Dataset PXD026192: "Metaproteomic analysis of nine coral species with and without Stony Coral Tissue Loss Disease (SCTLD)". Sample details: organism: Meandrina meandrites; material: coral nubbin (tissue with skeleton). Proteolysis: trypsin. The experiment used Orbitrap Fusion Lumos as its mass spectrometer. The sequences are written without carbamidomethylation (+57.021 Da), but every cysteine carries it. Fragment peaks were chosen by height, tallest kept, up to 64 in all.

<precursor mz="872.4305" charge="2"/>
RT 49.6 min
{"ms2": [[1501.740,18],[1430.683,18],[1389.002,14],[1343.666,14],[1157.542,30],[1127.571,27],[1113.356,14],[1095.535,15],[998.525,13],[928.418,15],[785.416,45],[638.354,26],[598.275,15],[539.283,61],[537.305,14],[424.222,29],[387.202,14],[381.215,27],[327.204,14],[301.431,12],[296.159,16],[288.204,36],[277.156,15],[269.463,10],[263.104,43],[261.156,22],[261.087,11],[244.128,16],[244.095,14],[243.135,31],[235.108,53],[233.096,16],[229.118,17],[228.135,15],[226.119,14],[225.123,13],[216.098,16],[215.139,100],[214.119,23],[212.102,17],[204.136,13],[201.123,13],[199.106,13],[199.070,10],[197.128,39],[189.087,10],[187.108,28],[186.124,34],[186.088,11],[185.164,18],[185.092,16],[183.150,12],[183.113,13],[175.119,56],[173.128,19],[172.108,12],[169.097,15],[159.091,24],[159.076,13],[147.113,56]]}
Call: EIASSQ(+0.98)ENVFVSASFK, 95%
PTMs: deamidation on Q6; Precursor error: +5.8 ppm; Explained intensity: 35%; Cleavages seen: 10 of 15; Precursor neutral mass: 1742.846 Da; Stretches of unproven order: E1-I2, S5-Q6, N8-V9, S12-A13, S14-F15
Peak labels:
147.113,y(1)+
215.139,a(2)+
225.123,b(2)-H2O+
243.135,b(2)+
277.156,y(2)-NH3+
296.159,b(3)-H2O+
381.215,y(3)+
539.283,y(5)+
638.354,y(6)+
785.416,y(7)+
998.525,y(9)+
1127.571,y(10)+
1343.666,y(12)+
1430.683,y(13)+
1501.740,y(14)+